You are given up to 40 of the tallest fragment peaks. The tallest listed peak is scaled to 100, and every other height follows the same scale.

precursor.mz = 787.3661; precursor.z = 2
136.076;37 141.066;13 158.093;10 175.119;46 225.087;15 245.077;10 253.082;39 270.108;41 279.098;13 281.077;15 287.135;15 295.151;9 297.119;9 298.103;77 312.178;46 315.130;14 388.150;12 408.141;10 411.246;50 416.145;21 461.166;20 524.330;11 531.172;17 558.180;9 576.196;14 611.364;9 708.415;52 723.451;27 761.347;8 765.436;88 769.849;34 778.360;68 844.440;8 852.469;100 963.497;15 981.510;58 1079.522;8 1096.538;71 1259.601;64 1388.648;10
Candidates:
#1 [Carbamidomethyl]-QEYDESGPSIVHR | 45%
#2 QE[Carbamidomethyl]YDESGPSIVHR | 30%
#3 anything else | 25%
Observed mass: 1572.718 Da
Marked peaks under the best match:
ion	m/z
imm(Y)	136.08
a1	158.09
y1	175.12
internal-DE	245.08
internal-YD	279.10
a2	287.14
y2-NH3	295.15
b2-H2O	297.12
b2-NH3	298.10
y2	312.18
b2	315.13
internal-EYD	408.14
y3	411.25
b3-NH3	461.17
y4	524.33
b4-NH3	576.20
y5	611.36
y6	708.42
y7	765.44
prec-H2O(2+)	778.36
y8	852.47
y9-H2O	963.50
y9	981.51
y10	1096.54
y11	1259.60
y12	1388.65

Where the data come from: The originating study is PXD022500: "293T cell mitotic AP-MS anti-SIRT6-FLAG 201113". Sample organism: Homo sapiens. Conditions of this sample: strain: HEK293T; material: cells; treatment: paclitaxel (mitotic arrest); time: mitosis; medium: DMEM with 10% fetal bovine serum; extract: anti-FLAG immunoprecipitation, in-gel digest. Peptides were generated by digestion with trypsin. MS instrument: Q Exactive HF | fragmentation: HCD.